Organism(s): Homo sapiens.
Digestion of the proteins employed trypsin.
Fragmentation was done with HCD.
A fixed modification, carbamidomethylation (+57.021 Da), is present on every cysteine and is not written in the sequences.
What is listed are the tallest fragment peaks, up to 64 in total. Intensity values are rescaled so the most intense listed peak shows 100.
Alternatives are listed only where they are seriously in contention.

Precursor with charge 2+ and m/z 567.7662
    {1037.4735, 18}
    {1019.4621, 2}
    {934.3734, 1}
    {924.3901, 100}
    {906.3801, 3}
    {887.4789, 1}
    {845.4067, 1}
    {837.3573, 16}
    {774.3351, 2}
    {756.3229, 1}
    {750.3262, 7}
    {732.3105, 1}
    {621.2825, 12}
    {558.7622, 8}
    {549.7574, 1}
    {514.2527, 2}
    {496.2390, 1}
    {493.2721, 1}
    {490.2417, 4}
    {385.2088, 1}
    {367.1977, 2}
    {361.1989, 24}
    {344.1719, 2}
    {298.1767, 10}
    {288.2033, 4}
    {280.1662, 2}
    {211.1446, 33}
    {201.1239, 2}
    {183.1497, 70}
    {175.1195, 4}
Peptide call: PLSSEMEWR
Posterior probability: 0.99
Alternative assignments: none close
PTMs: none; Calculated mass: 1133.5175 Da; Backbone bonds with an ion: 8 of 8; Species: Homo sapiens; Precursor neutral mass: 1133.518 Da
Interpreted peaks: 924.3901 (y7) | 183.1497 (a2) | 211.1446 (b2) | 361.1989 (y2) | 1037.4735 (y8) | 837.3573 (y6) | 621.2825 (y4) | 298.1767 (b3) | 558.7622 (prec-H2O++) | 750.3262 (y5) | 175.1195 (y1) | 490.2417 (y3) | 906.3801 (y7-H2O) | 514.2527 (b5) | 201.1239 (int(LS)) | 774.3351 (b7) | 367.1977 (b4-H2O) | 280.1662 (b3-H2O) | 1019.4621 (y8-H2O) | 344.1719 (y2-NH3) | 756.3229 (b7-H2O) | 385.2088 (b4) | 496.2390 (b5-H2O) | 732.3105 (y5-H2O)